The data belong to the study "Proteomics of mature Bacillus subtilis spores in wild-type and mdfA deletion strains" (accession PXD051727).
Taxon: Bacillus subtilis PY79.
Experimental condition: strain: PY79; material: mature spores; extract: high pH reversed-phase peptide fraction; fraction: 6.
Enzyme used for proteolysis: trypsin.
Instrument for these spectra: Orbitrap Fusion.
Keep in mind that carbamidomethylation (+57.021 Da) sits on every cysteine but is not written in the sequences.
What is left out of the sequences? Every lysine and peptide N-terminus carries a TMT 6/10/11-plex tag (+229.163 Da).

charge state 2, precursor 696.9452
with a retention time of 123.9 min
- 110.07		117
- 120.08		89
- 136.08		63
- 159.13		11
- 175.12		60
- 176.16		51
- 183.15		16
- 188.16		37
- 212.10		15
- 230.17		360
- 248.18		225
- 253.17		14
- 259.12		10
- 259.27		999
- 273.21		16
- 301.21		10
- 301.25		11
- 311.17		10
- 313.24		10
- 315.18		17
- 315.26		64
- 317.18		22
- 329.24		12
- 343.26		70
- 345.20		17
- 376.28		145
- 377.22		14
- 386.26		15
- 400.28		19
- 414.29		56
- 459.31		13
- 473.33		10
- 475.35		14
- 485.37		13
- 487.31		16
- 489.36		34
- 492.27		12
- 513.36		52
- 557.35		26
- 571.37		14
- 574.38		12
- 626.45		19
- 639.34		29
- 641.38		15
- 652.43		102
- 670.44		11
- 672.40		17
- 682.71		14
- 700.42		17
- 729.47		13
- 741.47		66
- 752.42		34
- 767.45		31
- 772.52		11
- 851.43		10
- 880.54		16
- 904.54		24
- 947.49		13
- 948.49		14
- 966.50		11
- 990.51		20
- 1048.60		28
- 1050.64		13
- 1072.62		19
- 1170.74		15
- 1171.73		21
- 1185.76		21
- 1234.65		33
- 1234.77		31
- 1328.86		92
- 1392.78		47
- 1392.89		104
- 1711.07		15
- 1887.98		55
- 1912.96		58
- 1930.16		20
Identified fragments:
376.28 → y1 +K
489.36 → y2 +L
652.43 → y3 +Y
767.45 → y4 +N(+0.98)
880.54 → y5 +L
1050.64 → y7 +AV
343.26 → b1 +L
414.29 → b2 +A
513.36 → b3 +V
626.45 → b4 +L
741.47 → b5 +N(+0.98)
904.54 → b6 +Y
315.26 → a1
485.37 → a3
1392.89 → precursor
136.08 → Imm-Y
230.17 → cleaved tag
Peptide matches:
* LAVLN(+0.98)YLK (0.99)
PTMs: deamidation on N5
Formula: C61[13C]8H115N11[15N]2O16
Monoisotopic mass: 1391.8794 Da
Source protein: L-cystine-binding protein TcyA (tcyA, P42199)
Measured neutral mass: 1391.876 Da
Residues whose order the peaks leave open: none